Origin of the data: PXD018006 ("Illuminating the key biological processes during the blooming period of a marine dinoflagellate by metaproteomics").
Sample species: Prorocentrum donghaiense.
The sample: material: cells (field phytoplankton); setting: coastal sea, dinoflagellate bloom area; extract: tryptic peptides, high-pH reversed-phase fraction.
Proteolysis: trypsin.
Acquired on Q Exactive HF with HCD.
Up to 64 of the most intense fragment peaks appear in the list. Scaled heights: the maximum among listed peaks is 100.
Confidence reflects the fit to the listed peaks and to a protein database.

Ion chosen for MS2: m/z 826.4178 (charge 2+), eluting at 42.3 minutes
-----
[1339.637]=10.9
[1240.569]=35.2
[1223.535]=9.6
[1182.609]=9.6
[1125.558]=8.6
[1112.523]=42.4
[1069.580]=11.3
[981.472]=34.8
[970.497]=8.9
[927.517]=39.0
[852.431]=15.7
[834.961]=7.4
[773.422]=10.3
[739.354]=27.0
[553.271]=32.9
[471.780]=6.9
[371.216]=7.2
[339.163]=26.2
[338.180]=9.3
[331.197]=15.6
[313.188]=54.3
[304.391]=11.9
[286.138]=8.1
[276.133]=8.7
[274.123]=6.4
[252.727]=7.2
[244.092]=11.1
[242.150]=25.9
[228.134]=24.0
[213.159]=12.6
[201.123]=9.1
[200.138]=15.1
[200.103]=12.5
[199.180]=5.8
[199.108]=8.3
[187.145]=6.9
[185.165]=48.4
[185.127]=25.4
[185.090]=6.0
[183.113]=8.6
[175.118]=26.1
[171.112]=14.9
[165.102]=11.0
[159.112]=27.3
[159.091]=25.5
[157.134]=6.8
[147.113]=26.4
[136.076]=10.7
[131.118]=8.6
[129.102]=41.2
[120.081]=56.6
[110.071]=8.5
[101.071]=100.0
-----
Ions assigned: 175.118: y1, 338.180: y2, 553.271: y4, 739.354: y5, 852.431: y6, 981.472: y7, 1112.523: y8, 1240.569: y9, 1339.637: y10, 185.127: b2, 313.188: b3, 1223.535: y9-NH3, 157.134: a2, 101.071: imm Q, 136.076: imm Y, 159.091: imm W
Putative peptide: LAQVQMELWSQYR
Assignment confidence: 0.99
Error: +1.4 ppm
Share of listed intensity explained: 45%
Bonds covered: 10 of 12
Neutral mass: 1650.821 Da